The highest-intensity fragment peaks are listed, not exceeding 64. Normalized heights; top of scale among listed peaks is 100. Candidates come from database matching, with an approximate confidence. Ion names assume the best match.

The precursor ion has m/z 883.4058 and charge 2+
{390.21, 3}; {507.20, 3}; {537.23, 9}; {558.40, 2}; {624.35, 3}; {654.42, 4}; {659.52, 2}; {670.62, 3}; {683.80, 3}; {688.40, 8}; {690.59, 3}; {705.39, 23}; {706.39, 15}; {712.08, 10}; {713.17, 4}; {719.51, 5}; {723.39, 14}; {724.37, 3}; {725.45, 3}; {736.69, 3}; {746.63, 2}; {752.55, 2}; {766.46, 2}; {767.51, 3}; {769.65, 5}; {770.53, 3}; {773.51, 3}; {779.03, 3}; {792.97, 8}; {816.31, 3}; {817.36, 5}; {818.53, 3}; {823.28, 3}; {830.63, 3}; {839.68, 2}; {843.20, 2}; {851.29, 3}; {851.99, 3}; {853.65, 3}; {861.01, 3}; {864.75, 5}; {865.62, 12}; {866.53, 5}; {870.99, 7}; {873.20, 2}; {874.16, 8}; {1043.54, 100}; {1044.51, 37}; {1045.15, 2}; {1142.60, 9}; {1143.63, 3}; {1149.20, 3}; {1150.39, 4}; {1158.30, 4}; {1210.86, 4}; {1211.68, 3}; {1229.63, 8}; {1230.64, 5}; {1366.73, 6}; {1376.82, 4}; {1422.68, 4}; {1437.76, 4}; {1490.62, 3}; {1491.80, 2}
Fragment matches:
y4: 507.20
y5 +F: 654.42
y6 +Y: 817.36
y8 +PE: 1043.54
y9 +V: 1142.60
y10 +S: 1229.63
y11 +F: 1376.82
b3 +M(ox)QN: 390.21
b4 +F: 537.23
b5 +S: 624.35
b6 +V: 723.39
b6-H2O: 705.39
b6+i: 724.37
y6+i: 818.53
y8+i: 1044.51
y9+i: 1143.63
y10+i: 1230.64
Likeliest peptide: M(ox)QNFSVPEYFNFAR (confidence 0.99)
PTMs: oxidation on M1 | Calculated mass: 1764.7930 Da | Precursor error: +2.3 ppm | Intensity explained: 55% | Backbone bonds with an ion: 7 of 13 | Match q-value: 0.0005

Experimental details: Organism of origin: Magallana gigas. Sample conditions: material: gill mitochondria; extract: phosphoprotein-enriched mitochondrial proteins. Digestion was done with trypsin. Fragment tolerance: 0.5 m/z.